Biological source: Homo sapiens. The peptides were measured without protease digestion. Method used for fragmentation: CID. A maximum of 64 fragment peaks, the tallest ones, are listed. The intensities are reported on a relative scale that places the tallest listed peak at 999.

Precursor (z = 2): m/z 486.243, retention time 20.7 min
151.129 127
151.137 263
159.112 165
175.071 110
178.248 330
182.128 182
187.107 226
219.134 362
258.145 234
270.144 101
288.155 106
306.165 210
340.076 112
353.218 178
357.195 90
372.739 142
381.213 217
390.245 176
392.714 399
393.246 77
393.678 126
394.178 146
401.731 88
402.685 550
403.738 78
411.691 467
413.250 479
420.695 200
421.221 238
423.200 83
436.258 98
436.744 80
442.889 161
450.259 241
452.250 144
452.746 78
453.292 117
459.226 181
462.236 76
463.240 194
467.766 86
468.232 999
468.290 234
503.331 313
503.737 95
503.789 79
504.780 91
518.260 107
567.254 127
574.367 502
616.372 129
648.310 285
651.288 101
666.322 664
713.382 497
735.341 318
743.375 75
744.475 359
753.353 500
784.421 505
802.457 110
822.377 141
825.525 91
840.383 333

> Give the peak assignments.
m/z 219.134: y2 +SL
m/z 306.165: y3 +S
m/z 423.200: b4
m/z 567.254: b6 +GS
m/z 666.322: b7 +V
m/z 753.353: b8 +S
m/z 840.383: b9 +S
m/z 420.695: b9++
m/z 288.155: y3-H2O
m/z 648.310: b7-H2O
m/z 735.341: b8-H2O
m/z 822.377: b9-H2O
m/z 411.691: b9-H2O++
m/z 258.145: a3

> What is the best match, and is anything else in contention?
{"TPSHGSVSSL": "confident"}

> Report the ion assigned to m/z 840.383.
m/z 840.383 is b9: the first 9 residues (TPSHGSVSS), charge 1+.

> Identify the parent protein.
Epidermal growth factor receptor substrate 15-like 1 (EPS15L1, Q9UBC2), residues 239 to 248.

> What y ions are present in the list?
y2 and y3.